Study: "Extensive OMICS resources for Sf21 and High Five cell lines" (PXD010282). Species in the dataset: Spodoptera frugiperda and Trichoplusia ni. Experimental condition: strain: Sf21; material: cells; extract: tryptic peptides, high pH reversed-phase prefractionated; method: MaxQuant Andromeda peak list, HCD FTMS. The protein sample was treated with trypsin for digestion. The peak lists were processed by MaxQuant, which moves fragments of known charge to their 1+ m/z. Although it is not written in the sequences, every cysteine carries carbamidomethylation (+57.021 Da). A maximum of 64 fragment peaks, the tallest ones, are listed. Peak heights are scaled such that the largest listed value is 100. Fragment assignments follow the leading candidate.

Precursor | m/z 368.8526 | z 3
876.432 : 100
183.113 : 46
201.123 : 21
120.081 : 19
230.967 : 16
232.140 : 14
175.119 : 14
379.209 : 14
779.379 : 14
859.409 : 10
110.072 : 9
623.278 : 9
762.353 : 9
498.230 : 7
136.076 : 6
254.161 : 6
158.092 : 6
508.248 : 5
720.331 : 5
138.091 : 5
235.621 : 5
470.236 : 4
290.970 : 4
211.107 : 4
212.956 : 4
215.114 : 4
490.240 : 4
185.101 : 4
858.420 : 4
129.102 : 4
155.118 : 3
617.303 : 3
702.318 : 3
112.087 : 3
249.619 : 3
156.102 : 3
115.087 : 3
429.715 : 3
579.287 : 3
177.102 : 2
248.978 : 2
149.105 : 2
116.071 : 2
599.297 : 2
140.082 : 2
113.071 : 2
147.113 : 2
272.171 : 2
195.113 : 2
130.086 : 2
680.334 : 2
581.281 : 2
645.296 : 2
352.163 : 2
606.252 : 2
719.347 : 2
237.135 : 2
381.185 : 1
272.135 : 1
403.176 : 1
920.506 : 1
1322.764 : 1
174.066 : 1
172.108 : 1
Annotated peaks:
175.119  y1 +R
232.140  y2 +G
379.209  y3 +F
508.248  y4 +E
623.278  y5 +D
779.379  y6 +R
876.432  y7 +P
158.092  y1-NH3
215.114  y2-NH3
490.240  y4-H2O
606.252  y5-NH3
762.353  y6-NH3
381.185  y6-H2O 2+
858.420  y7-H2O
859.409  y7-NH3
429.715  y7-H2O 2+
211.107  b2-H2O
579.287  b5-H2O
201.123  a2
254.161  PR internal
272.135  RD internal
498.230  PRDE internal
645.296  PRDEF internal
702.318  PRDEFG internal
112.087  imm R-NH3
120.081  imm F
Candidate: EVPRDEFGR, 0.70; DLPRDEFGR, 0.25